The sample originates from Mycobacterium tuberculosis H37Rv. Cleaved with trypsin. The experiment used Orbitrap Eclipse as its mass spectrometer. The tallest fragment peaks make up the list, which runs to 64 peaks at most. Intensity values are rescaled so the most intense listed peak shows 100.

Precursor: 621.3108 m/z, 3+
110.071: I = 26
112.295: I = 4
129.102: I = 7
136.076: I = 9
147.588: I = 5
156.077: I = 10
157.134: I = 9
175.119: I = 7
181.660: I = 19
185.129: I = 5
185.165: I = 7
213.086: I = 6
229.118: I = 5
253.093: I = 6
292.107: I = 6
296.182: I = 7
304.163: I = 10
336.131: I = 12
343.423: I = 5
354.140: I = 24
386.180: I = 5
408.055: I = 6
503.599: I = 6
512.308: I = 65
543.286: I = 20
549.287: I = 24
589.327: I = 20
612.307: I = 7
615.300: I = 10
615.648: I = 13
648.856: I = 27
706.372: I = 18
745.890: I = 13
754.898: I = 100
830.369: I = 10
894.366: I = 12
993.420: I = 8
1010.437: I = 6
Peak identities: 175.119: y1 +R; 512.308: y10^2; 648.856: y13^2 +TGN(deam); 706.372: y14^2 +D; 754.898: y15^2 +P; 503.599: y15^3; 549.287: y16^3 +H; 354.140: b3 +TDH; 589.327: y12-H2O^2; 745.890: y15-H2O^2; 336.131: b3-H2O; 615.300: precursor-H2O^3; 213.086: int PD; 253.093: int DH; 110.071: imm H
First choice: TDHPDTGN(deam)GIGLTGRPPR
Estimated probability: 0.90
Molecular formula: C77H124N26O28
Theoretical neutral mass: 1860.9078 Da
Matched intensity: 65%
Bonds covered: 6 of 17
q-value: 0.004
Neutral mass: 1860.911 Da